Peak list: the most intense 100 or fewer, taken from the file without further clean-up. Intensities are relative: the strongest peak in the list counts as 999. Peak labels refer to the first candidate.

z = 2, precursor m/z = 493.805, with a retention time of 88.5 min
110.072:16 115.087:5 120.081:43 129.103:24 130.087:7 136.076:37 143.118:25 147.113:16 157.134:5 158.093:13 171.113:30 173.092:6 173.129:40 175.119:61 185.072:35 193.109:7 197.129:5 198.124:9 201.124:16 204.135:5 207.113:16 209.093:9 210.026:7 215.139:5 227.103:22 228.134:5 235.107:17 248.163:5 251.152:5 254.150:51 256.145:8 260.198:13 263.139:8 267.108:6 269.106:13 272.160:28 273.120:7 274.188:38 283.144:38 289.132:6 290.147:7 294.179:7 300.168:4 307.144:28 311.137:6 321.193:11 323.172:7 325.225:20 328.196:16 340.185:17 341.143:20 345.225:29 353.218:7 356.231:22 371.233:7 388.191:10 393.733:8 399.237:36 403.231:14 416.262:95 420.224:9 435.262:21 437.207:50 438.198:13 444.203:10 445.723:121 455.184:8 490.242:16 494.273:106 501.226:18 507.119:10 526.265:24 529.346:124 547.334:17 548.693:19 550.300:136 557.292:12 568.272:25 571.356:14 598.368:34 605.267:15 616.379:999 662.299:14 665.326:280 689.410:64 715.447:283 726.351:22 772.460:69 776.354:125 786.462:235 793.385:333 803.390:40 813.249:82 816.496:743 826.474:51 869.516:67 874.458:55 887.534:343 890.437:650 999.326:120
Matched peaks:
143.118  a(2)+
158.093  y(1)-NH3+
171.113  b(2)+
173.092  int AT
173.129  int TV-CO
175.119  y(1)+
201.124  int TV
254.150  b(3)-H2O+
272.160  b(3)+
328.196  y(3)-NH3+
345.225  y(3)+
353.218  b(4)-H2O+
371.233  b(4)+
399.237  y(4)-NH3+
416.262  y(4)+
435.262  y(9)-H2O++
529.346  y(5)+
598.368  y(6)-H2O+
616.379  y(6)+
715.447  y(7)+
816.496  y(8)+
869.516  y(9)-H2O+
887.534  y(9)+
Peptide: VATVSLAGLR (secure, 99%)
Modifications: none
Chemical formula: C43H79N13O13
Explained intensity: 48%
Bonds covered: 8 of 9
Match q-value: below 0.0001
Source protein: Putative SUMO activating enzyme (BN1205_009270, B9QHY6)
Precursor neutral mass: 985.595 Da
Probably mixed in: NKIPELPAAFKPR (3+), giving b(3)+ 356.231, y(4)+ 547.334, y(6)+ 689.410, y(7)+ 786.462

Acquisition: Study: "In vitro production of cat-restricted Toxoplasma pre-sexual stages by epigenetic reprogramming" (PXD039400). Species in the dataset: Homo sapiens and Toxoplasma gondii RH. The sample: strain: RH AP2XII-1 mAID / AP2XI-2 mAID; material: infected human foreskin fibroblast cells; genotype: AP2XII-1 and AP2XI-2 conditional double knockdown (auxin-inducible degron); treatment: indole-3-acetic acid (AP2 depletion); time: 48 h; medium: DMEM with 10% fetal bovine serum. The protease here was trypsin. Instrument of acquisition: Q Exactive HF.